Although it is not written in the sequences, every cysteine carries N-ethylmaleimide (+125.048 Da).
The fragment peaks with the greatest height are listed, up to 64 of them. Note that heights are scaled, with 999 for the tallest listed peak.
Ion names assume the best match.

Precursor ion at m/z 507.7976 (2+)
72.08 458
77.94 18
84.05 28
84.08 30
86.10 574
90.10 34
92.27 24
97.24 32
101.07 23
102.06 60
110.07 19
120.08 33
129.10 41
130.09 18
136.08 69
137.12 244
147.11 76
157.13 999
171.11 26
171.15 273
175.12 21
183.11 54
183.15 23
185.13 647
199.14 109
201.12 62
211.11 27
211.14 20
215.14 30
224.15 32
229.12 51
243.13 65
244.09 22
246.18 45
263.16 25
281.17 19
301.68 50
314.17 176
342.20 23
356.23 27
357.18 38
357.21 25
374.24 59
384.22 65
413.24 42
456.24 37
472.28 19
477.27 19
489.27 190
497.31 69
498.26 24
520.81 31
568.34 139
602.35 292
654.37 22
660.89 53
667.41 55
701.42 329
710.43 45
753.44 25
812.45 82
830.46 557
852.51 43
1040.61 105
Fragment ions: 147.11 [y1], 246.18 [y2], 374.24 [y3], 489.27 [y4], 602.35 [y5], 301.68 [y5^2], 701.42 [y6], 830.46 [y7], 472.28 [y8^2], 185.13 [b2], 314.17 [b3], 413.24 [b4], 129.10 [y1-H2O], 130.09 [y1-NH3], 356.23 [y3-H2O], 357.21 [y3-NH3], 812.45 [y7-H2O], 157.13 [a2], 201.12 [int. EV-CO], 211.11 [int. EV-H2O], 215.14 [int. LE-CO], 229.12 [int. EV], 243.13 [int. LE], 244.09 [int. DQ], 342.20 [int. LEV], 357.18 [int. LDQ], 456.24 [int. VLDQ], 72.08 [immonium V], 84.05 [immonium E-H2O], 84.08 [immonium K-NH3], 86.10 [immonium L/I], 101.07 [immonium Q], 102.06 [immonium E]
Assignment: ALEVLDQVK
Probability: 0.99
Modified residues: none | Chemical formula: C45H79N11O15 | Calculated mass: 1013.5757 Da | Explained intensity: 75% | Bond coverage: 8 of 8

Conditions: Source species: Drosophila melanogaster. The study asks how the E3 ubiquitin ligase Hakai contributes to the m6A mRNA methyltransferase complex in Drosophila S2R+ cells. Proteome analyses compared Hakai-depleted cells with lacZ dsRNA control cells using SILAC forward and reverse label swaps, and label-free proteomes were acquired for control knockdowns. Conditions of this sample: strain: S2R+; material: cells; silac mix: Hakai knockdown (heavy) vs lacZ control knockdown (light), forward. Protease: trypsin. Note that the data were acquired on Q Exactive Plus with HCD fragmentation.